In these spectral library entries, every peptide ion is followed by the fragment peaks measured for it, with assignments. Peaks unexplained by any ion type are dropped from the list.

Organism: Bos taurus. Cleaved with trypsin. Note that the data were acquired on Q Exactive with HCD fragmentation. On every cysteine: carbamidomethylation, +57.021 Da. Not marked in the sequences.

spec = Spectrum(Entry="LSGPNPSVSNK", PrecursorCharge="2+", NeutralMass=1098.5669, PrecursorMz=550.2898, masses=[986.497, 899.459, 842.431, 745.384, 631.342, 541.786, 450.235, 421.721, 348.190, 258.146, 201.124, 173.129, 147.113], heights=[32, 42, 17, 23, 100, 22, 32, 38, 23, 15, 24, 51, 30], ann=["y10", "y9", "y8", "y7", "y6", "parent-NH3^2", "y9^2", "y8^2", "y3", "b3", "b2", "a2", "y1"])
Assignment confidence: confident